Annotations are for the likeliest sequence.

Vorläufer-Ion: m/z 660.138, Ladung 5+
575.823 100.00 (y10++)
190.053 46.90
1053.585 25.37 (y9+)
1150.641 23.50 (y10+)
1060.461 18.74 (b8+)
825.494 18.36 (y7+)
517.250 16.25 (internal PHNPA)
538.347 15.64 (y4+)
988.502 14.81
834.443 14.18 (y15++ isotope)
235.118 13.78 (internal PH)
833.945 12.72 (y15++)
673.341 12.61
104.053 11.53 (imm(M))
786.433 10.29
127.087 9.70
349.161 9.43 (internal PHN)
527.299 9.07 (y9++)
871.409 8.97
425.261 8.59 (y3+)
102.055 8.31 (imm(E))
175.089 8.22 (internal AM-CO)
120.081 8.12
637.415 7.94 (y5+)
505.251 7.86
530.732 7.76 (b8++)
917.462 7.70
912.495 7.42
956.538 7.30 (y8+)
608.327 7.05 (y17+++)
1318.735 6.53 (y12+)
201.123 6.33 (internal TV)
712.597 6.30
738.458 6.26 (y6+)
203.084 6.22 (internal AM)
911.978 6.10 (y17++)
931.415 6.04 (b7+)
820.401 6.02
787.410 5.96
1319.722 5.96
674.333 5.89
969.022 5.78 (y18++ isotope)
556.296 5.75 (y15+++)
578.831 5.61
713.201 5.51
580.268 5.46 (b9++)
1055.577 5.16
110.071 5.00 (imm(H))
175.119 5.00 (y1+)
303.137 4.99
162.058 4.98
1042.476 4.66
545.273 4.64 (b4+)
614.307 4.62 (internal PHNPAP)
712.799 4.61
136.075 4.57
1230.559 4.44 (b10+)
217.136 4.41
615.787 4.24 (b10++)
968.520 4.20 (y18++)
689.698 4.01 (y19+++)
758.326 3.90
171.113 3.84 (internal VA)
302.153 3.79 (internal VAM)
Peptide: [Carbamyl]-EMLKEEQEVAMLGVPHNPAPPMSTVIHIR - very strong, 99%
Molecular formula: C143H234N40O43S3
Bond coverage: 18 of 28
Taxon: Homo sapiens
Neutral mass: 3295.654 Da

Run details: Sample: Homo sapiens. Precursors were fragmented using HCD.